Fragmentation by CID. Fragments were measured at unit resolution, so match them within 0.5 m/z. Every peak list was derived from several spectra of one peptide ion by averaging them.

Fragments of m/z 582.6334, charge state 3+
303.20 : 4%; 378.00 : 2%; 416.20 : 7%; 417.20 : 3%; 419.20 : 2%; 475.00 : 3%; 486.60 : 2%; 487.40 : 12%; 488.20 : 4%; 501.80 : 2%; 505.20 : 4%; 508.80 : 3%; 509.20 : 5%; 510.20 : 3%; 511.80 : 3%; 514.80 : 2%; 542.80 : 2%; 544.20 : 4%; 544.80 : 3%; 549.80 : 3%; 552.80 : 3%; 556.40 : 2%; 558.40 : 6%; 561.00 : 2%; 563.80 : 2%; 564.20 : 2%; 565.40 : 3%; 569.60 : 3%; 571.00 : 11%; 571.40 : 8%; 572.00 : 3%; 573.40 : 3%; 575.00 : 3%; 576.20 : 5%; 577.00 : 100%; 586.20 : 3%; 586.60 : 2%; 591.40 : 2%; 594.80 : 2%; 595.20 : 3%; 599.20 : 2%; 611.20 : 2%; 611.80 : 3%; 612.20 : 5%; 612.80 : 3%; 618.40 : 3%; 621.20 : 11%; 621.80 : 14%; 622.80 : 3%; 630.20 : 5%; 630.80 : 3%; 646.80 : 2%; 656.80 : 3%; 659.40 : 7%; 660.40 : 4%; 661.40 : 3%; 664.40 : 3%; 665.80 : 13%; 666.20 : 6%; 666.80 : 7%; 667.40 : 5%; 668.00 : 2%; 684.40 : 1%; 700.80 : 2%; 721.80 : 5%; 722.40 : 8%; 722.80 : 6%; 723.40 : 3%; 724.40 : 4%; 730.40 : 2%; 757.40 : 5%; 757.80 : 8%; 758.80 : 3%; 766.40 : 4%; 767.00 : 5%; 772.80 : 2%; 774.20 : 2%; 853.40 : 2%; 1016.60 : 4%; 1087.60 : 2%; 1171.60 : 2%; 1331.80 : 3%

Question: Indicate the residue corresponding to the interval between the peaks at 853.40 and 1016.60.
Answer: The gap amounts to 163.20; the matching residue is tyrosine (Y) at residue mass 163.06.

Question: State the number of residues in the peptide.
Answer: 15 residues.

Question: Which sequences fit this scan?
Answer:
* LTYEAFQYATAALQR (secure)

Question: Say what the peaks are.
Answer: 303.20 y2; 416.20 y3; 487.40 y4; 488.20 y4 isotope; 508.80 b8^2+; 558.40 y5; 577.00 precursor-H2O^3+; 594.80 b10^2+; 621.20 b11-H2O^2+; 659.40 y6; 660.40 y6 isotope; 665.80 b12^2+; 722.40 b13^2+; 730.40 y7; 766.40 y13^2+; 853.40 b7; 1016.60 b8; 1087.60 b9

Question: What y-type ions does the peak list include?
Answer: y2, y3, y4, y5, y6, y7 and y13.

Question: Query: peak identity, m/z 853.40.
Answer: Peak m/z 853.40 -> b7: the first 7 residues (LTYEAFQ), charge 1+.